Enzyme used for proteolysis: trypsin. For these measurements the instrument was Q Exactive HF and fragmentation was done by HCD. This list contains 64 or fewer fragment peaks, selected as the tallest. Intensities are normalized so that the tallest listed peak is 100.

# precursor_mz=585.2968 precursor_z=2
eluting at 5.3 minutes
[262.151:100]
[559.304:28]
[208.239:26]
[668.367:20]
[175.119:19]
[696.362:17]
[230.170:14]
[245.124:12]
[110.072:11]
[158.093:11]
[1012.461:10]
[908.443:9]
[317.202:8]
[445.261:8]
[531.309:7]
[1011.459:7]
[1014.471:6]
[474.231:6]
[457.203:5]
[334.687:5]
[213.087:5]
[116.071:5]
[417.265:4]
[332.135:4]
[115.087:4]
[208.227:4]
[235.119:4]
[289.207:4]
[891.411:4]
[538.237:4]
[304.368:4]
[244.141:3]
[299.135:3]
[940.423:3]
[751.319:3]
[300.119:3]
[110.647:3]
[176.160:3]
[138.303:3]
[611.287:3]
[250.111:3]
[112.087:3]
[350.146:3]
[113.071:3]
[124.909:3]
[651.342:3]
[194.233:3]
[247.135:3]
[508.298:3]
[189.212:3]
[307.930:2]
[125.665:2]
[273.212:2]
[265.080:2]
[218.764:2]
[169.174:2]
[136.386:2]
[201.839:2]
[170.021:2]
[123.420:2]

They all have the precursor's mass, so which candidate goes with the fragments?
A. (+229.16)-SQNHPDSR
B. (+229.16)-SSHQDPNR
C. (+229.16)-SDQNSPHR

Answer: A

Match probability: 0.99
Fragment annotation:
- y1, 175.119
- y2, 262.151
- y4, 474.231
- y5, 611.287
- b1, 317.202
- b2, 445.261
- b3, 559.304
- b4, 696.362
- b6, 908.443
- y1-NH3, 158.093
- y2-H2O, 244.141
- y2-NH3, 245.124
- y4-NH3, 457.203
- b6-NH3, 891.411
- a1, 289.207
- a2, 417.265
- a3, 531.309
- a4, 668.367
- internal-PD, 213.087
- internal-HP, 235.119
- internal-PDS, 300.119
- internal-HPD, 350.146
- Imm-H, 110.072
- Imm-R-NH3, 112.087
- intact tag, 230.170